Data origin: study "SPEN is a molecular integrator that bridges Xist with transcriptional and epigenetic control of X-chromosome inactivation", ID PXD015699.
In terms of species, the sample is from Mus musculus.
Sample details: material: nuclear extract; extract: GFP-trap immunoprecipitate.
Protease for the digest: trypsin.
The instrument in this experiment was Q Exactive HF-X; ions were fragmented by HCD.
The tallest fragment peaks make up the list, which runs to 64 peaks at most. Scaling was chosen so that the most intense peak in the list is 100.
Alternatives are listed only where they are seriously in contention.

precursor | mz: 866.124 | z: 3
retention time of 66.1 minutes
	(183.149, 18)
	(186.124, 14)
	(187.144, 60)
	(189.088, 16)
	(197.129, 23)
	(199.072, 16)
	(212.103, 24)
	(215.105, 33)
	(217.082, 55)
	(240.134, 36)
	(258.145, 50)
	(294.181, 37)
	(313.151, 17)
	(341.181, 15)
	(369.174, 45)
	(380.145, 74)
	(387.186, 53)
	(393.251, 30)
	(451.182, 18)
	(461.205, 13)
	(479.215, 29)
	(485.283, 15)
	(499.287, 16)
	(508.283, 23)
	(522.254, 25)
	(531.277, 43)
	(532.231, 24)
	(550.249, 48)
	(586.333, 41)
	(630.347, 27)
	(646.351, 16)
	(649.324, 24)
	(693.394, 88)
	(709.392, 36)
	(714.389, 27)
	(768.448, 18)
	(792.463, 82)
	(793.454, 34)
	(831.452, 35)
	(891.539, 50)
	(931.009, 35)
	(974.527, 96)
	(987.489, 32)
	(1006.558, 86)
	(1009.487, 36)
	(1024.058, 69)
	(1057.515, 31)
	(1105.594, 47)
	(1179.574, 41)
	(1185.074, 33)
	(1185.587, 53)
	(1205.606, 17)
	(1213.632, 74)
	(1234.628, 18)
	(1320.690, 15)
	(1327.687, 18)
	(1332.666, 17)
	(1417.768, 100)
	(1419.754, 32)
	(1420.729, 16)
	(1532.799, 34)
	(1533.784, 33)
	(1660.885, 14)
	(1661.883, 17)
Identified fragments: 294.181 is y2 +FK; 393.251 is y3 +V; 197.129 is y3++; 508.283 is y4 +D; 693.394 is y6 +GK; 792.463 is y7 +V; 891.539 is y8 +V; 1006.558 is y9 +D; 1417.768 is y13; 709.392 is y13++; 1532.799 is y14 +D; 1660.885 is y15 +K; 931.009 is y17++ +SI; 974.527 is y18++ +S; 1024.058 is y19++ +V; 1105.594 is y20++ +Y; 1213.632 is y22++ +SE; 258.145 is b3 +AVS; 387.186 is b4 +E; 550.249 is b5 +Y; 649.324 is b6 +V; 1179.574 is b11; 240.134 is b3-H2O; 369.174 is b4-H2O; 522.254 is a5; 186.124 is internal GK; 189.088 is internal SE-CO; 199.072 is internal SE-H2O; 217.082 is internal SE; 341.181 is internal KDP; 380.145 is internal SEY; 479.215 is internal VSEY; 1661.883 is y15 iso1
Putative peptide: AVSEYVSSIKDPSNLDVVGKDVFK
Probability correct: 0.99
Competing matches: none
Elemental formula: C116H186N28O39
Calculated mass: 2595.3432 Da
Backbone bonds with an ion: 16 of 23
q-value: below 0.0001
Protein match: Constitutive coactivator of PPAR-gamma-like protein 2 (Fam120c, Q8C3F2)
Residues: 356-379
Order not shown by the fragments: A1-V2, S8-I9, P12-L15, G19-K20, F23-K24